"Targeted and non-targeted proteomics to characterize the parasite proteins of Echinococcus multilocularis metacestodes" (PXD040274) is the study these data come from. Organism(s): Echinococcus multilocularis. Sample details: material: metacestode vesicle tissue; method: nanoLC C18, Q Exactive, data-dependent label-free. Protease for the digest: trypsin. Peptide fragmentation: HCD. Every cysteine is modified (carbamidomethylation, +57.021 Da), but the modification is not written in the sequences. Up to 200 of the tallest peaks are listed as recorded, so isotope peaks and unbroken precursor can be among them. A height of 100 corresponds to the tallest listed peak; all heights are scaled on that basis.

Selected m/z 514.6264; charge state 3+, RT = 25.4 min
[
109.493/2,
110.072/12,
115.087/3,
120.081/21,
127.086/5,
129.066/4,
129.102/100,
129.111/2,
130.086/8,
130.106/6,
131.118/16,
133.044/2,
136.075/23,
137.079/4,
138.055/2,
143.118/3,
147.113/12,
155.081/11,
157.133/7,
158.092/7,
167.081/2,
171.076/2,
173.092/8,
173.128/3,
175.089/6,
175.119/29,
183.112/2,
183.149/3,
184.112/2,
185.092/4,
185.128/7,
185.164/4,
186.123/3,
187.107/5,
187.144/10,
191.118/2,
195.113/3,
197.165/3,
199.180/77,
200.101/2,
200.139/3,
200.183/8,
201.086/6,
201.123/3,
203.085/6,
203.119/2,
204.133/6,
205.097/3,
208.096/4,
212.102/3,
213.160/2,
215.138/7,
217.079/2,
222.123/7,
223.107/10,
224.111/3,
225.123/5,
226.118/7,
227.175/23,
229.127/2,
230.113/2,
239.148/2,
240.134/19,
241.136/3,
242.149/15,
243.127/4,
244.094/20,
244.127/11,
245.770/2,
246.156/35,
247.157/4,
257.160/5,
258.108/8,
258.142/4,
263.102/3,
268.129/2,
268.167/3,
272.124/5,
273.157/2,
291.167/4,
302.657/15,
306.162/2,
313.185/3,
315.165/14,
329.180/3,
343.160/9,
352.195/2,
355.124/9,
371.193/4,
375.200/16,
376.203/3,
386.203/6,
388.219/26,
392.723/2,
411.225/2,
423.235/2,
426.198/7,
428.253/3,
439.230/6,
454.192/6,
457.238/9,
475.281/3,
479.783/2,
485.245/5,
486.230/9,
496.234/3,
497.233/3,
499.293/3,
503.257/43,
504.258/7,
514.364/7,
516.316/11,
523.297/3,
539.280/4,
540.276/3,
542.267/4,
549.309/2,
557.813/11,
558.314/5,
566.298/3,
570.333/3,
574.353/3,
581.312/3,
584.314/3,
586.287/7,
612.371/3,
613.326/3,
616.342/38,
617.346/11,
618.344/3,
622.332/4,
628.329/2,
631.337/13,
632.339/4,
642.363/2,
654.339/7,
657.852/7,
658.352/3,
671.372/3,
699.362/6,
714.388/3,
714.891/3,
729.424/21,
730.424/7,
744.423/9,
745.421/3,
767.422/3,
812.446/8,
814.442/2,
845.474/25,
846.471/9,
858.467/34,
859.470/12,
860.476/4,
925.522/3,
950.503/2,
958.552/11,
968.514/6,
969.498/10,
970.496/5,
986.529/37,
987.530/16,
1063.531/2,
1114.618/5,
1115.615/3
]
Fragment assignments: 129.102: y1-H2O; 388.219: y4; 845.474: y8; 242.149: b2; 631.337: y6; 147.113: y1; 516.316: y5; 958.552: y9; 457.238: a5; 744.423: y7; 846.471: y8+i; 130.086: y1-NH3; 204.133: y2; 130.106: y1-H2O+i; 485.245: b5; 187.107: y2-NH3; 225.123: b2-NH3; 371.193: y4-NH3; 632.339: y6+i; 291.167: y3; 566.298: b6-H2O; 584.314: b6; 745.421: y7+i; 313.185: b3; 499.293: y5-NH3; 613.326: y6-H2O; 186.123: y2-H2O; 423.235: y8²⁺; 479.783: y9²⁺; 352.195: b4-H2O; 273.157: y3-H2O
Match: IQAGDVITIDKPSGK - 90%
Mods: none; Precursor mass error: +7.3 ppm; Share of listed intensity explained: 23%; Bond coverage: 12 of 14; Source protein: RuvB-like helicase (EmuJ_000332300, A0A068Y0G5); Location: 187-201; Precursor neutral mass: 1540.857 Da; Order taken from the database: I1-Q2, G4-D5
Further peaks fit a co-eluting peptide: LLAEKQELLQEAR/3 at m/z 514.29, with 175.119: y1; 227.175: b2; 246.156: y2; 375.200: y3; 503.257: y4; 616.342: y5; 729.424: y6; 812.446: b7; 858.467: y7; 986.529: y8; 1114.618: y9